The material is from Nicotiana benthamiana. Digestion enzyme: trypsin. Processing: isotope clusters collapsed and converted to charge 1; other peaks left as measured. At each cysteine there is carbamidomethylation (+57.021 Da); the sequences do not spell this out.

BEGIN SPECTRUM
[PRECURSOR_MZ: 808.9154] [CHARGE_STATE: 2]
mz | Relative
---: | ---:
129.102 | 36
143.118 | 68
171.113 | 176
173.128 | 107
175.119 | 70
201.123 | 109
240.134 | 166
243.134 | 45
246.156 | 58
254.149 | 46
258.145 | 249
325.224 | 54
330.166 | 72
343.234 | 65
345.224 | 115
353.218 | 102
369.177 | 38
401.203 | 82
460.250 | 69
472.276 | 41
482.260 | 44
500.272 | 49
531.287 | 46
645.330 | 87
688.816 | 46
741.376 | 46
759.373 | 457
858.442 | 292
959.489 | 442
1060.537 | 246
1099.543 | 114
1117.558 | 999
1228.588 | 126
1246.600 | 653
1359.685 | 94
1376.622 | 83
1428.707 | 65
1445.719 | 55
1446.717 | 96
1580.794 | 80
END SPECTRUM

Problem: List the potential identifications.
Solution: VASLEGTTVNNADVAR, 99%

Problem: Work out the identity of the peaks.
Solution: a2 = 143.118 | b2 = 171.113 | int(SL-CO) = 173.128 | y1 = 175.119 | int(SL) = 201.123 | b3-H2O = 240.134 | int(LE) = 243.134 | y2 = 246.156 | b3 = 258.145 | int(SLE) = 330.166 | y3 = 345.224 | b4-H2O = 353.218 | int(ASLE) = 401.203 | y4 = 460.250 | a5 = 472.276 | b5-H2O = 482.260 | b5 = 500.272 | y5 = 531.287 | y6 = 645.330 | b8-H2O = 741.376 | y9 = 959.489 | y10 = 1060.537 | y11-H2O = 1099.543 | y11 = 1117.558 | y12-H2O = 1228.588 | y12 = 1246.600 | y13 = 1359.685 | y14-H2O = 1428.707 | y14 = 1446.717

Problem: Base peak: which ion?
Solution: Ion y11 is the peak at m/z 1117.558: the last 11 residues (GTTVNNADVAR), charge 1+.

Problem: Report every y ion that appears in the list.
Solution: y1, y2, y3, y4, y5, y6, y9, y10, y11, y12, y13 and y14.